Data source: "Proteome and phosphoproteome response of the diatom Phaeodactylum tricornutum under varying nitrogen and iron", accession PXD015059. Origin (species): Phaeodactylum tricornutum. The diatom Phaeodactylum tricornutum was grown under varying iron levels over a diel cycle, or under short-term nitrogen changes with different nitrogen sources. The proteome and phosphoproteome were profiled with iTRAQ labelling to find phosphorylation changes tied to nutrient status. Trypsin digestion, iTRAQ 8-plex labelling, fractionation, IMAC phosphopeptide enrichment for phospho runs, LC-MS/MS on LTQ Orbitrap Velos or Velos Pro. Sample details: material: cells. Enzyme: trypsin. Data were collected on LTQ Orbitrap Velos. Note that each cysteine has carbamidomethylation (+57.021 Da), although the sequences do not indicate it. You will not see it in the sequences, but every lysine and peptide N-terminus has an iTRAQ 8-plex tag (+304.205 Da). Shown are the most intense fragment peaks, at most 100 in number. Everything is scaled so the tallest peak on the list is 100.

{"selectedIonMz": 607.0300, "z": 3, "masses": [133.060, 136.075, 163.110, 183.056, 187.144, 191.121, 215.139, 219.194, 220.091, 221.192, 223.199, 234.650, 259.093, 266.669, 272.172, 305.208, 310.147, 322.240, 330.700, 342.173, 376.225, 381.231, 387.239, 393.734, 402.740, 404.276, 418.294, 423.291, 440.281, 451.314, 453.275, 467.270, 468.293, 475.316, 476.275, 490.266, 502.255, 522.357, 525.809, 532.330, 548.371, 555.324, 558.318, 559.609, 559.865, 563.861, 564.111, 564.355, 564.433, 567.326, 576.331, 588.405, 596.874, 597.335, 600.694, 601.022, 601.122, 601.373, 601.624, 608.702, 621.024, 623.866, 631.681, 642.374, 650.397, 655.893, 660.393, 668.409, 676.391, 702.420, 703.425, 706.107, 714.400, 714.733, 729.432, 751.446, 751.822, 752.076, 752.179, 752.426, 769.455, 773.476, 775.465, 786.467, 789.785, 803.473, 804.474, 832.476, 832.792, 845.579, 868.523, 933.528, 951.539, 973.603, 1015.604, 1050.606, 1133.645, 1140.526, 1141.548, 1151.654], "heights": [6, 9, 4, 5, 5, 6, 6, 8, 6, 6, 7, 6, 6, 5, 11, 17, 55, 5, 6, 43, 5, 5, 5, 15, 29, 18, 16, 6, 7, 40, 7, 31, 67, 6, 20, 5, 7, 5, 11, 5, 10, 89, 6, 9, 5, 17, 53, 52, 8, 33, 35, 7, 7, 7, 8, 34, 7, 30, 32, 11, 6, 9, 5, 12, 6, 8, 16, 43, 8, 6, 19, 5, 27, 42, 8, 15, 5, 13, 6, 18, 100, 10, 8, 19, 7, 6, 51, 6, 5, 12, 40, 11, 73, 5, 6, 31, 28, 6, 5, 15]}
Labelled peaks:
mz,ion
272.17,y2 +PR
468.29,y4 +PV
234.65,y4(2+)
555.32,y5 +S
668.41,y6 +L
769.46,y7 +T
868.52,y8 +V
1015.60,y9 +F
418.29,b1 +I
475.32,b2 +G
588.41,b3 +L
703.43,b4 +D
804.47,b5 +T
951.54,b6 +F
1050.61,b7 +V
1151.65,b8 +T
650.40,y6-H2O
751.45,y7-H2O
752.43,y7-NH3
376.23,y7-H2O(2+)
786.47,b5-H2O
933.53,b6-H2O
1133.65,b8-H2O
601.02,precursor-H2O(3+)
187.14,int(TL-CO)
215.14,int(TL)
Matches:
* IGLDTFVTLSPVPR, probability 99%
Modified residues: only the fixed ones | Molecular formula: C77[13C]7H139N20[15N]O23 | Calculated monoisotopic mass: 1818.0558 Da | Intensity explained: 43% | Measured neutral mass: 1818.068 Da | Stretches of unproven order: P11-V12, P13-R14